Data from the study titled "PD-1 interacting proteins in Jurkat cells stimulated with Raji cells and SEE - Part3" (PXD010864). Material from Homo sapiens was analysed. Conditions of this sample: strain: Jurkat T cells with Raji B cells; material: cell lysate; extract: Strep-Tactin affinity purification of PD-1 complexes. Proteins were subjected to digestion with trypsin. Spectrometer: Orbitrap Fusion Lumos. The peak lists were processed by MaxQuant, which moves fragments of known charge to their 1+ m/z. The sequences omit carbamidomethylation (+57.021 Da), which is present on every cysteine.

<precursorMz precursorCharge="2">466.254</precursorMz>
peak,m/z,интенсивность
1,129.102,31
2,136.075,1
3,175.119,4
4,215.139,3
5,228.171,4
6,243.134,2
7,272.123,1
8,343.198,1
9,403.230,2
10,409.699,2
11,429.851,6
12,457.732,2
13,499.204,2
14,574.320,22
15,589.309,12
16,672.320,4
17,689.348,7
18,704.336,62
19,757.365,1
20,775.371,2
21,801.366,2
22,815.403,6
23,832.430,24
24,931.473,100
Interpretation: VKDWVER
Est. probability: 99%
Theoretical neutral mass: 930.4923 Da; Explained intensity: 38%; Bond coverage: 5 of 6; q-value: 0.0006; Measured neutral mass: 930.493 Da; Residues whose order the peaks leave open: V5-E6
Labelled peaks: 175.119 y(1), 403.230 y(3), 589.309 y(4), 704.336 y(5), 832.430 y(6), 228.171 b(2), 343.198 b(3), 815.403 y(6)-NH3